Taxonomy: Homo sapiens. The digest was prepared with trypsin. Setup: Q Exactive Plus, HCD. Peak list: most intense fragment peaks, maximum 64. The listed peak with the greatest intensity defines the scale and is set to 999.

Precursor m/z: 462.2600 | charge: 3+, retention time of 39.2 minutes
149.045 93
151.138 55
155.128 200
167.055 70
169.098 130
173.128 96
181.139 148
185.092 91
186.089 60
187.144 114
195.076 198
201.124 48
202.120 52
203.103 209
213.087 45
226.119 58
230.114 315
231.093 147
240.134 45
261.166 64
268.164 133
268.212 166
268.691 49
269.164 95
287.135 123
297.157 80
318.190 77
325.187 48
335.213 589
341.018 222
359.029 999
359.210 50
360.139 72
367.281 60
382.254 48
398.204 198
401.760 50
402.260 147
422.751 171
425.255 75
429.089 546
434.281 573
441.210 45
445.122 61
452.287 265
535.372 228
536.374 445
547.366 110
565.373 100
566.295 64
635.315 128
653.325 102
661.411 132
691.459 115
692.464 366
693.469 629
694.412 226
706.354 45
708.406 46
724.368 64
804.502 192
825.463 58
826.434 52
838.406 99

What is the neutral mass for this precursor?
From (m/z − 1.00728) × 3 we get 1383.758 Da.

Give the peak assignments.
{"181.139": "y1 +R[Label:13C(6)]", "335.213": "y3 +GP", "434.281": "y4 +V", "547.366": "y5 +L", "661.411": "y6 +N", "398.204": "b4", "566.295": "b6 +PA", "653.325": "b7 +S", "724.368": "b8 +A", "838.406": "b9 +N", "261.166": "y2-NH3", "318.190": "y3-NH3", "635.315": "b7-H2O", "706.354": "b8-H2O", "230.114": "internal ASA", "240.134": "internal APA", "297.157": "internal PQA", "441.210": "internal PASAN"}

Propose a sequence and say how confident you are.
TPQAPASANLVGPR[Label:13C(6)]
Est. probability: 98%